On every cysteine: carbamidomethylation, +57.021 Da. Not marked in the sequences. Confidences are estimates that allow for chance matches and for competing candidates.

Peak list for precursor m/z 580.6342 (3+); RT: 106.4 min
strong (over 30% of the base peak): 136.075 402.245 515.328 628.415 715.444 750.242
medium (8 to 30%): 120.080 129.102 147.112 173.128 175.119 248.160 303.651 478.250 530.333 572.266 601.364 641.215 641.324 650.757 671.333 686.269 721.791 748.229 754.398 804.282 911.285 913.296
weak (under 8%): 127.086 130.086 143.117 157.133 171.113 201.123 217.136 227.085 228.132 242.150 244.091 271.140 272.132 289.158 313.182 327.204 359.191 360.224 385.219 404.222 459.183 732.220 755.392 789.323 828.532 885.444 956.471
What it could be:
* TNENLVLAMIYTETK (99%)
PTMs: none
Theoretical neutral mass: 1738.8811 Da
Error: -0.2 ppm
Share of listed intensity explained: 28%
Cleavages seen: 9 of 14
Protein: Lysozyme family protein (IGS65_002845, A0AAX1K456)
Residues: 49-63
Order taken from the database: T1-N4, I10-Y11, T12-E13
Interpreted peaks: 129.102 (y1-H2O), 130.086 (y1-NH3), 136.075 (Y immonium), 147.112 (y1), 248.160 (y2), 327.204 (NLV internal), 359.191 (y3-H2O), 459.183 (b4), 478.250 (y4), 572.266 (b5), 671.333 (b6), 754.398 (y6), 885.444 (y7), 956.471 (y8)
Probable second peptide in the scan: M(ox)PCTEDYLSLILNR, 3+, precursor 580.95. Ions: 175.119 (y1), 402.245 (y3), 515.328 (y4), 628.415 (y5), 715.444 (y6), 750.242 (b6), 828.532 (y7)

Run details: The sample under study is from Streptococcus mutans serotype C. Sample conditions: material: cytoplasmic membrane; medium: Terleckyj defined medium; genotype: srtA deletion. Digest: trypsin. Note that the instrument was Q Exactive HF.